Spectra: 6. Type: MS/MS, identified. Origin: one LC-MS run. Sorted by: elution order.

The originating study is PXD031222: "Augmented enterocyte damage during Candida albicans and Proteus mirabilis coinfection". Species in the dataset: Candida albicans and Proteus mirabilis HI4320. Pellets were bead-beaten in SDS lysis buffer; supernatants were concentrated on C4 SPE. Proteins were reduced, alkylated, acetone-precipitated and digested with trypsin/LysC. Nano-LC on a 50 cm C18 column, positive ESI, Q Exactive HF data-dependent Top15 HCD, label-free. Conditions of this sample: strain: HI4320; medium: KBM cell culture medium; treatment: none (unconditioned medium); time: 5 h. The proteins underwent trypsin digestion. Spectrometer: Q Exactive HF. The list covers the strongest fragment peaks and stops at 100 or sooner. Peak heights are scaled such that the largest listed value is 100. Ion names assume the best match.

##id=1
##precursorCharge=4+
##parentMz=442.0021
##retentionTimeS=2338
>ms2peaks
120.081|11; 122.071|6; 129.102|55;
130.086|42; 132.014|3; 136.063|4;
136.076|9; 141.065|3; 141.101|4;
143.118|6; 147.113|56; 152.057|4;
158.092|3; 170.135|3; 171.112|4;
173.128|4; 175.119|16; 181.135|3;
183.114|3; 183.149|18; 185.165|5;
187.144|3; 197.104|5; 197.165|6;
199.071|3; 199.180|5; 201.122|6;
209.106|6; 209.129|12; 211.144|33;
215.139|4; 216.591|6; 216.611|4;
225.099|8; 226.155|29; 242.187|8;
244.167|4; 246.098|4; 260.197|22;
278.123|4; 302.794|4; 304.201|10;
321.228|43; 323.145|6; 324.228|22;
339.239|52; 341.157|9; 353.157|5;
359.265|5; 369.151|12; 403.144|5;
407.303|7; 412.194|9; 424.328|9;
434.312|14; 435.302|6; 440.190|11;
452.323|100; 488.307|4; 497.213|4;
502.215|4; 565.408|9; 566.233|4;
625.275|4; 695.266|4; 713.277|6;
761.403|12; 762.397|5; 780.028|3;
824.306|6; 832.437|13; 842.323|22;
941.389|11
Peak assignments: 147.11: y(1); 260.20: y(2); 359.27: y(3); 488.31: y(4); 761.40: y(7); 832.44: y(8); 226.16: b(2); 339.24: b(3); 452.32: b(4); 565.41: b(5); 129.10: y(1)-H2O; 130.09: y(1)-NH3; 242.19: y(2)-H2O; 209.13: b(2)-NH3; 321.23: b(3)-H2O; 434.31: b(4)-H2O; 424.33: a(4); 173.13: int. IS-CO; 183.11: int. IS-H2O; 183.15: int. PL-CO; 197.10: int. SH-CO; 201.12: int. IS; 211.14: int. PL; 225.10: int. SH; 324.23: int. PLI; 353.16: int. GSHA; 369.15: int. SGSH; 403.14: int. GSEE
Top candidate: KPLIISGSHAGSEEVIK, probability 0.99
Organism: Proteus mirabilis
Neutral mass: 1763.979 Da

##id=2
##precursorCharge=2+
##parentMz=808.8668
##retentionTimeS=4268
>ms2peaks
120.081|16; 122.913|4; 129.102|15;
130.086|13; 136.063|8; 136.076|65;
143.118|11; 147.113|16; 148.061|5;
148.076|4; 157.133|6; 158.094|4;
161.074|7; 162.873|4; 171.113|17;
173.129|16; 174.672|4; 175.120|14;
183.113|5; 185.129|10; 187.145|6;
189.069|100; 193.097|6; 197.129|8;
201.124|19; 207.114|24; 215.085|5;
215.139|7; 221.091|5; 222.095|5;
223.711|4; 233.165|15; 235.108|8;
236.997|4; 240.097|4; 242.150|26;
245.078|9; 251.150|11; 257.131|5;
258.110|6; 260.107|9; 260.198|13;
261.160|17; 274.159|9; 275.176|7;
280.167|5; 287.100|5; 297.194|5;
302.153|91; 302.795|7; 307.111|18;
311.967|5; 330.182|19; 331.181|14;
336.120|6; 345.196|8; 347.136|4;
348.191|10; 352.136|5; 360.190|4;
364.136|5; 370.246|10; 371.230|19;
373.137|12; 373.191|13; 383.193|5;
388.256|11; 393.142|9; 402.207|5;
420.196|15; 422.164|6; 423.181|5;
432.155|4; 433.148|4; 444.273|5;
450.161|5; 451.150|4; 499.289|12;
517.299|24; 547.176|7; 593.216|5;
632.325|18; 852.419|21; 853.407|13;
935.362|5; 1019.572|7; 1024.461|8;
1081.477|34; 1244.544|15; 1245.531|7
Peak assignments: 147.11: y(1); 260.20: y(2); 388.26: y(3); 517.30: y(4); 632.33: y(5); 1024.46: y(9); 1081.48: y(10); 1244.54: y(11); 189.07: b(2); 302.15: b(3); 373.19: b(4); 129.10: y(1)-H2O; 130.09: y(1)-NH3; 370.25: y(3)-H2O; 371.23: y(3)-NH3; 499.29: y(4)-H2O; 161.07: a(2); 274.16: a(3); 345.20: a(4); 143.12: int. GL-CO; 157.13: int. LA-CO; 171.11: int. GL; 185.13: int. LA; 193.10: int. YG-CO; 207.11: int. AY-CO; 221.09: int. YG; 235.11: int. AY; 240.10: int. EQ-H2O; 242.15: int. QL; 245.08: int. DE; 258.11: int. EQ; 287.10: int. GGDG; 336.12: int. DGY; 348.19: int. LAY; 373.14: int. DEQ; 393.14: int. YGGD; 136.08: imm. Y
Top candidate: MGLAYGGDGYDEQLK, probability 0.99
Organism: Proteus mirabilis
Neutral mass: 1615.719 Da

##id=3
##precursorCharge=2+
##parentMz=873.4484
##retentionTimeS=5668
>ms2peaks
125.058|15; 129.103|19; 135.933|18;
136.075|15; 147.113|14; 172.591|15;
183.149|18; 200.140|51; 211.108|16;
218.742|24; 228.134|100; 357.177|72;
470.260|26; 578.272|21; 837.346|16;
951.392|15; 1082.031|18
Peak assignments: 147.11: y(1); 578.27: y(5); 837.35: y(8); 951.39: y(9); 228.13: b(2); 357.18: b(3); 470.26: b(4); 129.10: y(1)-H2O; 211.11: b(2)-NH3; 200.14: a(2)
Top candidate: NLEIIVINDGSTDNTK, probability 0.90
Organism: Proteus mirabilis
Neutral mass: 1744.882 Da

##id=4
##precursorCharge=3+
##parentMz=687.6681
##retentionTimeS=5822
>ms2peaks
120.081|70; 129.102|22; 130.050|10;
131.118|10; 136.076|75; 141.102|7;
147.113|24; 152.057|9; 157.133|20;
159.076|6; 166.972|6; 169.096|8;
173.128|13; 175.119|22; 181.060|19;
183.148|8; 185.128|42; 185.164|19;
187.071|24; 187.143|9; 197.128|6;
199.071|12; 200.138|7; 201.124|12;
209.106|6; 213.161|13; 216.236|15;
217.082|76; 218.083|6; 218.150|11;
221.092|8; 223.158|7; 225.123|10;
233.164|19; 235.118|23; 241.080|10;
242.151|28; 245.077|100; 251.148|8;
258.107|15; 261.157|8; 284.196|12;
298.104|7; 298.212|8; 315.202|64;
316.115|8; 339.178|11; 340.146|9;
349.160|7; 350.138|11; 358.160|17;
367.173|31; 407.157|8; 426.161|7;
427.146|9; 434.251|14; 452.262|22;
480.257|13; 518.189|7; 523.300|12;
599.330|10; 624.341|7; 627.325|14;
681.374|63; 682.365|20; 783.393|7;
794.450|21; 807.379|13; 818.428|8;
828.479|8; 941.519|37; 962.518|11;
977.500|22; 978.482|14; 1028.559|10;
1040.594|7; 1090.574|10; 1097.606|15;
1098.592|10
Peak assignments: 147.11: y(1); 218.15: y(2); 315.20: y(3); 452.26: y(4); 523.30: y(5); 624.34: y(6); 681.37: y(7); 794.45: y(8); 941.52: y(9); 1040.59: y(10); 1097.61: y(11); 245.08: b(2); 358.16: b(3); 129.10: y(1)-H2O; 200.14: y(2)-H2O; 201.12: y(2)-NH3; 434.25: y(4)-H2O; 340.15: b(3)-H2O; 217.08: a(2); 141.10: int. PA-CO; 159.08: int. GT; 169.10: int. PA; 187.07: int. EG; 221.09: int. YG; 233.16: int. FL-CO; 235.12: int. HP; 242.15: int. LQ; 258.11: int. QE; 261.16: int. FL; 298.10: int. EGE-H2O; 316.12: int. EGE; 367.17: int. GTAH; 407.16: int. GEYG; 120.08: imm. F; 136.08: imm. Y
Top candidate: DELQEGEYGVFLGTAHPAK, probability 0.99
Organism: Proteus mirabilis
Neutral mass: 2059.982 Da

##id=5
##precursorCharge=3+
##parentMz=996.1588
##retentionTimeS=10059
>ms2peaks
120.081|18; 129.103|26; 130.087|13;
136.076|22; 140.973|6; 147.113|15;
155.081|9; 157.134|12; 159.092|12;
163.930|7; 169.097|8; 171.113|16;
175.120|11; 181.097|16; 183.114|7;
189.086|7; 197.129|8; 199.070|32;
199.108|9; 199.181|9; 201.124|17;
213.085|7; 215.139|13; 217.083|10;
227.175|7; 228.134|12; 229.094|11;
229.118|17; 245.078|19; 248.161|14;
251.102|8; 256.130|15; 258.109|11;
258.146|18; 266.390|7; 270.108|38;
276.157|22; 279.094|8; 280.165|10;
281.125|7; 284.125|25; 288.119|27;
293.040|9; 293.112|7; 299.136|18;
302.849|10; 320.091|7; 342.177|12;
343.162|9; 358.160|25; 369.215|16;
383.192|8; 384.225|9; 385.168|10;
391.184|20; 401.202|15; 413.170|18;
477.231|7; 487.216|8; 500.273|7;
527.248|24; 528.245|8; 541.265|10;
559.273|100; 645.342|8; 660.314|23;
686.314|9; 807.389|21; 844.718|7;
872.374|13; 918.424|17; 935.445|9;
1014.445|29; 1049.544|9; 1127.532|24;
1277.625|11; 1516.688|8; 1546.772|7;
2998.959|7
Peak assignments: 147.11: y(1); 276.16: y(2); 391.18: y(3); 559.27: y(5); 660.31: y(6); 807.39: y(7); 935.45: y(8); 258.15: b(2); 487.22: b(4); 686.31: b(6); 872.37: b(8); 1014.45: b(10); 1127.53: b(11); 129.10: y(1)-H2O; 130.09: y(1)-NH3; 541.27: y(5)-H2O; 918.42: y(8)-NH3; 1049.54: y(19)-NH3^2+; 258.11: int. ADA; 284.13: int. PAD; 342.18: int. INN; 358.16: int. LDE; 120.08: imm. F
Top candidate: KENDAQADAALLDELINNIQFTPADEK, probability 0.99
Organism: Proteus mirabilis
Neutral mass: 2985.455 Da

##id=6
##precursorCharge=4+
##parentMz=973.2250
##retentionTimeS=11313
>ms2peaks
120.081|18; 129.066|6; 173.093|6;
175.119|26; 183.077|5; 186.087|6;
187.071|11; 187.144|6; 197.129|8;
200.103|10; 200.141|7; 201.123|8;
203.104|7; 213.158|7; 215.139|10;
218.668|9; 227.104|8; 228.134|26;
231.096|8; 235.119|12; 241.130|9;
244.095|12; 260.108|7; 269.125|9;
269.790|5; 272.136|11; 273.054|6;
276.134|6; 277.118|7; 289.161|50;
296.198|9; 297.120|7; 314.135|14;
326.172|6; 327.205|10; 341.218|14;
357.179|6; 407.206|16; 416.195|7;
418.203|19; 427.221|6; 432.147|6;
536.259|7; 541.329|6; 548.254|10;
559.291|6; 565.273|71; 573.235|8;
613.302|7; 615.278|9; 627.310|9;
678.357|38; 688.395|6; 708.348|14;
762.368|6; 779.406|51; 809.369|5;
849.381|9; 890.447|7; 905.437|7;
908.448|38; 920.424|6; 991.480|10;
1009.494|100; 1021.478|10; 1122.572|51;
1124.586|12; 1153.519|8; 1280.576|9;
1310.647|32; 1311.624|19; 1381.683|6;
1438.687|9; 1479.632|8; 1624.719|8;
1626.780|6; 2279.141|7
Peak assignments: 175.12: y(1); 289.16: y(2); 418.20: y(3); 565.27: y(4); 678.36: y(5); 779.41: y(6); 908.45: y(7); 1009.49: y(8); 1122.57: y(9); 627.31: y(10)^2+; 1310.65: y(11); 1381.68: y(12); 1438.69: y(13); 173.09: b(2); 407.21: b(4); 708.35: b(7); 1021.48: b(10); 1280.58: b(12); 272.14: y(2)-NH3; 548.25: y(4)-NH3; 762.37: y(6)-NH3; 890.45: y(7)-H2O; 991.48: y(8)-H2O; 1124.59: b(21)-H2O^2+; 129.07: int. GA; 186.09: int. GAG; 187.07: int. AD; 187.14: int. IT-CO; 197.13: int. IT-H2O; 200.10: int. QA; 200.14: int. LN-CO; 201.12: int. SL; 203.10: int. TE-CO; 215.14: int. IT; 228.13: int. LN; 231.10: int. TE; 235.12: int. PH; 244.10: int. EN; 260.11: int. MQ; 276.13: int. QF; 277.12: int. FE; 314.14: int. PTD; 327.21: int. NLV; 341.22: int. LLN; 536.26: int. PHPGF; 573.24: int. PTDMQ; 615.28: int. PGFPTD; 120.08: imm. F
Top candidate: TAPHPGFPTDMQAQFSLLNLVADGAGMITETIFENR, probability 0.99
Organism: Proteus mirabilis
Neutral mass: 3888.871 Da